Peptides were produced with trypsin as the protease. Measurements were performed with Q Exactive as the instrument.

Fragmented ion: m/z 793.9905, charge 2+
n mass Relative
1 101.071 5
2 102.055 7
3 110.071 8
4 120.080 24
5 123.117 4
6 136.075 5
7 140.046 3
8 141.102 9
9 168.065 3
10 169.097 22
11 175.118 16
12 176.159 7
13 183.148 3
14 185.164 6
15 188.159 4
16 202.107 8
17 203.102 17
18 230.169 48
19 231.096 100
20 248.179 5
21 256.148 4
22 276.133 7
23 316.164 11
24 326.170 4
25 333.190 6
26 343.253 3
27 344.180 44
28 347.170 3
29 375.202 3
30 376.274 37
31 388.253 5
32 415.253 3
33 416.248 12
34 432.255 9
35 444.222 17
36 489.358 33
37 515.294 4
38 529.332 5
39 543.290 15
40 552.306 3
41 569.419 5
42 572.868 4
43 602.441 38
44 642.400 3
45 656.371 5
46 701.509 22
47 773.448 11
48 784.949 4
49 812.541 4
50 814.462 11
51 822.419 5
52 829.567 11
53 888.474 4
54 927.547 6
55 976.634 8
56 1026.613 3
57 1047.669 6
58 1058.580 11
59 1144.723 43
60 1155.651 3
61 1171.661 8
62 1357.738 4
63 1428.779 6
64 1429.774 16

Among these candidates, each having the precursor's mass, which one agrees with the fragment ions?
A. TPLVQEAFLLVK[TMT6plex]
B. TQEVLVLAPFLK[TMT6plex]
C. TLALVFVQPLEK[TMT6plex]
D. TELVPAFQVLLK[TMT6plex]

Which one? D, TELVPAFQVLLK[TMT6plex].

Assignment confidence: 99%
Fragment ions:
376.274,y1
489.358,y2
602.441,y3
701.509,y4
829.567,y5
976.634,y6
1047.669,y7
1144.723,y8
572.868,y8²⁺
231.096,b2
344.180,b3
812.541,y5-NH3
326.170,b3-H2O
203.102,a2
141.102,int(PA-CO)
169.097,int(PA)
276.133,int(FQ)
316.164,int(PAF)
347.170,int(AFQ)
375.202,int(FQV)
444.222,int(PAFQ)
543.290,int(PAFQV)
656.371,int(PAFQVL)
101.071,Q immonium
102.055,E immonium
120.080,F immonium
230.169,whole tag